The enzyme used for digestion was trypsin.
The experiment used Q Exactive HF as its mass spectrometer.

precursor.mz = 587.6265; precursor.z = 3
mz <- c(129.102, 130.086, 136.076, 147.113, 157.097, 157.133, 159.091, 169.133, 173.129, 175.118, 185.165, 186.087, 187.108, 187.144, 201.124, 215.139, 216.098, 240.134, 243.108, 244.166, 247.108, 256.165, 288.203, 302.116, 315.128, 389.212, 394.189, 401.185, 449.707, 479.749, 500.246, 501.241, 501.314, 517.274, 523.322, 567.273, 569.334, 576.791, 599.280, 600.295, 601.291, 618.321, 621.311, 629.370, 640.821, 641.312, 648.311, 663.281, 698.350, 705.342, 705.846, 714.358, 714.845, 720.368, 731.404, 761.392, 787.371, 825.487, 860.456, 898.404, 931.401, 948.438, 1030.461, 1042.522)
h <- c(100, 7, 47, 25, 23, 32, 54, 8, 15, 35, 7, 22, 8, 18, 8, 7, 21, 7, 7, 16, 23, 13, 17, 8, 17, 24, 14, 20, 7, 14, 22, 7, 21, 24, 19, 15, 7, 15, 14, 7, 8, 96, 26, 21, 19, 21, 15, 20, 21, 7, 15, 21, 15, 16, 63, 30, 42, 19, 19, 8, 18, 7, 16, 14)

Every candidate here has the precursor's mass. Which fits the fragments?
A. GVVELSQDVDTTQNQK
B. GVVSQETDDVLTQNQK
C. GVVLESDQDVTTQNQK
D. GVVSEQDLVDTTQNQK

B = GVVSQETDDVLTQNQK.

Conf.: 0.99
Fragment ions: 129.10 = a_2, 618.32 = y_5, 731.40 = y_6, 147.11 = y_1, 389.21 = y_3, 517.27 = y_4, 157.10 = b_2, 500.25 = y_4-NH3, 931.40 = b_9, 1030.46 = b_10, 1042.52 = y_9-H2O, 256.17 = b_3, 601.29 = y_5-NH3, 600.30 = b_6, 130.09 = y_1-NH3